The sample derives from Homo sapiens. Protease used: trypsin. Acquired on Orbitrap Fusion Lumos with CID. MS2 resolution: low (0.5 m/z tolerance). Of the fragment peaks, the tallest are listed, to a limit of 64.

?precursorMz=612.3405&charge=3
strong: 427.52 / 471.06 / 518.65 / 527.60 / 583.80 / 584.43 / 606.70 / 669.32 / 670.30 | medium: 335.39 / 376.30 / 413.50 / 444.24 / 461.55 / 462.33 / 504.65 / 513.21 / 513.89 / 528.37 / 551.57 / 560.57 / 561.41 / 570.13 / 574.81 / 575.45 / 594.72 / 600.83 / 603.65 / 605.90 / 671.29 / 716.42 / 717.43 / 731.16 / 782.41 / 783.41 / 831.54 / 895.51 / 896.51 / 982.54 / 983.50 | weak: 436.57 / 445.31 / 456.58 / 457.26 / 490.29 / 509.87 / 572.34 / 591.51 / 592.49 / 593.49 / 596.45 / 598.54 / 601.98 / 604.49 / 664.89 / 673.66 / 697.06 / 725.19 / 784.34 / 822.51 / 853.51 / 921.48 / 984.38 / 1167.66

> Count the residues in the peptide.
14 residues in total.

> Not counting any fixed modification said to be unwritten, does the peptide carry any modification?
Yes, namely a TMT 6/10/11-plex tag on the N-terminus.

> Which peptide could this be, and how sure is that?
(tmt)-MELLHSLLPQGPDR
ID confidence: 0.99
Alternative assignments: none close

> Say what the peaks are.
ion	m/z
y6 2+	335.39
b5 2+	427.52
y4	444.24
b6 2+	471.06
b2	490.29
b7 2+	527.60
y10 2+	560.57
y5	572.34
b8-H2O 2+	574.81
b8 2+	583.80
precursor-H2O 3+	606.70
y6	669.32
b4	716.42
y7	782.41
b5	853.51
y8	895.51
y9	982.54